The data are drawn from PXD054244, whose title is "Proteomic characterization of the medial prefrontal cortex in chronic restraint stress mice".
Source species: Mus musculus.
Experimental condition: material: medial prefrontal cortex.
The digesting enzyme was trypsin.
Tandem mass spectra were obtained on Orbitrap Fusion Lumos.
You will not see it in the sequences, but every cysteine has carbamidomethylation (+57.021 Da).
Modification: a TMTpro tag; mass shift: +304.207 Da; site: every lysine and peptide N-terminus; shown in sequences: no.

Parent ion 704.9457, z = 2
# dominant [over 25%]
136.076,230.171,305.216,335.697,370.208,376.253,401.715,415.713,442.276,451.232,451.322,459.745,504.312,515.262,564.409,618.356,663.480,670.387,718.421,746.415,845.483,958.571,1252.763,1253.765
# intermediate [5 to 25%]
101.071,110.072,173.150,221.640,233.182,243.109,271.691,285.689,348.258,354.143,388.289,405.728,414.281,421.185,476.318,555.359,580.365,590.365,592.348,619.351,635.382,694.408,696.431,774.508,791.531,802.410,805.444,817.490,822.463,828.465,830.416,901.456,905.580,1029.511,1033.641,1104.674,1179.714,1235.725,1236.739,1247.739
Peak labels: y1 (451.322), y2 (564.409), y3 (663.480), y4 (791.531), y5 (905.580), y6 (1033.641), b1 (376.253), b2 (504.312), b3 (618.356), b4 (746.415), b5 (845.483), b6 (958.571), y4-NH3 (774.508), b5-NH3 (828.465), a1 (348.258), a2 (476.318), a3 (590.365), a4 (718.421), a5 (817.490), parent-NH3(2+) (696.431), imm Q (101.071), tag ion (305.216)
Match: AQNQVLK
Est. probability: 99%
Modifications: only the fixed ones
Molecular formula: C50[13C]14H111N13[15N]4O17
Calculated monoisotopic mass: 1407.8695 Da
Precursor mass error: +5.2 ppm
Cleavages seen: 6 of 6
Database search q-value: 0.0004
Source protein: Protein phosphatase 1 regulatory subunit 21 (Ppp1r21, Q3TDD9)
Residues: 22-28
Taxon: Mus musculus
Likely also present: HIDCAQVYQNEK, 3+, precursor 705.04. Ions: b2 (555.359), y2 (580.365), b3 (670.387), y3 (694.408), y4 (822.463), b4 (830.416), b5 (901.456), b6 (1029.511)